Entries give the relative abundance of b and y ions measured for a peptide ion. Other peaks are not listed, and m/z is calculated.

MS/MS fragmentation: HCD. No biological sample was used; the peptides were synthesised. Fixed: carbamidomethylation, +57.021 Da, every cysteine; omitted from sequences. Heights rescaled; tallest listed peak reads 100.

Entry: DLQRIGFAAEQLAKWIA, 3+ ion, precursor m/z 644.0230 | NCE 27
203.1390	10	y2
229.1183	5	b2
342.1954	1	b6 2+
351.2209	1	y6 2+
389.2183	3	y3
415.2502	1	y7 2+
415.7296	3	b7 2+
451.2481	7	b8 2+
479.7715	1	y8 2+
486.7667	7	b9 2+
513.2780	4	b4
517.3133	4	y4
551.2880	7	b10 2+
588.3504	12	y5
615.3173	11	b11 2+
626.3621	5	b5
671.8593	13	b12 2+
683.3835	4	b6
701.4344	7	y6
707.3779	18	b13 2+
771.4254	24	b14 2+
787.4461	1	y14 2+
829.4930	4	y7
830.4519	7	b7
851.4754	5	y15 2+
864.4650	100	b15 2+
901.4890	10	b8
921.0071	12	b16 2+
958.5356	3	y8
972.5261	10	b9
1029.5728	1	y9
1101.5687	5	b10
1229.6273	3	b11
1342.7114	2	b12
1413.7485	4	b13

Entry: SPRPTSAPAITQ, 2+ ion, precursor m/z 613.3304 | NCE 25
147.0764	36	y1
248.1241	78	y2
341.1932	2	b3
361.2082	5	y3
397.7114	5	b8 2+
433.2299	15	b9 2+
489.7720	16	b10 2+
529.2980	13	y5
540.2958	21	b11 2+
626.3256	3	b6
697.3628	24	b7
865.4526	34	b9
978.5367	100	b10
1079.5844	34	b11

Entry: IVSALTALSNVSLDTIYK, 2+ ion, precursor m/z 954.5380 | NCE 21
147.1128	16	y1
310.1761	39	y2
484.3130	24	b5
656.3978	59	b7
752.4189	25	y6
839.4509	60	y7
848.4618	41	y16 2+
856.5139	58	b9
938.5193	52	y8
1052.5623	81	y9
1069.6252	31	b11
1139.5942	100	y10
1252.6783	56	y11
1323.7155	38	y12
1424.7632	51	y13

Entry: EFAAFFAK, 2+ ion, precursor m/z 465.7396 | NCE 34
147.1128	45	y1
218.1499	100	y2
256.6470	3	y4 2+
277.1183	10	b2
292.1656	1	y5 2+
348.1554	3	b3
365.2183	89	y3
419.1925	1	b4
512.2867	80	y4
583.3239	66	y5
654.3610	65	y6
801.4294	3	y7

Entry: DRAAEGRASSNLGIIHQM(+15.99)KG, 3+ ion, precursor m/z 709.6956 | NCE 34
204.1343	20	y2
272.1297	6	b5 2+
272.1353	6	b2
343.1725	2	b3
351.1697	18	y3
378.6910	8	b7 2+
414.2096	2	b4
479.2282	3	y4
501.2416	2	b10 2+
543.2521	11	b5
558.2631	12	b11 2+
614.8051	4	b12 2+
616.2872	10	y5
643.3158	41	b13 2+
686.3561	29	y13 2+
699.8578	78	b14 2+
729.3712	4	y6
756.3999	100	b15 2+
824.9293	60	b16 2+
888.9586	20	b17 2+

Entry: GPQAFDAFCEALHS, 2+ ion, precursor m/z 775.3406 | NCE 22
155.0815	9	b2
243.1088	28	y2
283.1401	33	b3
354.1772	71	b4
356.1928	11	y3
427.2299	19	y4
501.2456	60	b5
556.2725	14	y5
598.7557	1	y10 2+
616.2725	33	b6
687.3097	26	b7
698.3035	15	y12 2+
716.3032	45	y6
722.8193	44	b13 2+
746.8299	16	y13 2+
834.3781	18	b8
863.3716	52	y7
934.4088	47	y8
994.4088	8	b9
1049.4357	100	y9
1123.4513	7	b10
1194.4884	5	b11
1196.5040	83	y10
1267.5413	58	y11
1307.5725	13	b12
1395.5997	10	y12

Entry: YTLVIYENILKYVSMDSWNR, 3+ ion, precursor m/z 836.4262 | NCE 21
265.1183	23	b2
378.2024	17	b3
477.2708	31	b4
590.3548	14	b5
675.8870	45	b11 2+
677.3002	18	y5
757.4187	50	b12 2+
850.4689	18	b14 2+
895.3727	100	y7
959.4618	54	y15 2+
1016.0038	77	y16 2+
1065.5381	41	y17 2+
1122.0801	37	y18 2+
1350.7667	15	b11

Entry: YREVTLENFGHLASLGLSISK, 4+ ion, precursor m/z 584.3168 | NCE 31
147.1128	43	y1
234.1448	26	y2
325.1689	16	b5 2+
347.2289	15	y3
434.2609	46	y4
548.2827	45	b4
562.6456	12	y16 3+
563.3350	19	y11 2+
591.8457	31	y12 2+
604.3665	100	y6
649.3304	98	b5
665.3799	47	y13 2+
673.8280	34	b11 2+
722.4014	84	y14 2+
730.3701	23	b12 2+
762.4145	88	b6
765.8886	21	b13 2+
786.9227	65	y15 2+
804.4825	27	y8
809.4046	45	b14 2+
843.4647	28	y16 2+
875.5197	28	y9
891.4570	21	b7